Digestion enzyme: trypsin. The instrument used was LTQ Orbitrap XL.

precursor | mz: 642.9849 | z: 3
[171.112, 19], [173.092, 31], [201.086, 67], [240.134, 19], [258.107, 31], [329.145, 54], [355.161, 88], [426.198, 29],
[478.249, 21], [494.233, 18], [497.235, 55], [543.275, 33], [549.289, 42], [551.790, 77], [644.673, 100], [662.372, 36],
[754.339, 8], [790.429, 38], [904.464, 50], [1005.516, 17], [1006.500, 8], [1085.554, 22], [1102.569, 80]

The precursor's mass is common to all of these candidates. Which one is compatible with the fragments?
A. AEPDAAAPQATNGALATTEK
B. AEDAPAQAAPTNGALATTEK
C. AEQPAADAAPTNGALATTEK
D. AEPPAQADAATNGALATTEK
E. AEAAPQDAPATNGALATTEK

AEQPAADAAPTNGALATTEK, candidate C. A count of matched b and y ions gives 7 for A, 10 for B, 13 for C, 7 for D and 8 for E.

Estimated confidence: very strong
Labelled peaks: a2 = 173.092, b2 = 201.086, internal-PAA = 240.134, internal-EQ = 258.107, b3 = 329.145, internal-EQP = 355.161, b4 = 426.198, y4 = 478.249, b5 = 497.235, y11-NH3 2+ = 543.275, y5 = 549.289, y11 2+ = 551.790, y6 = 662.372, b8 = 754.339, y8 = 790.429, y9 = 904.464, y10 = 1005.516, y11-NH3 = 1085.554, y11 = 1102.569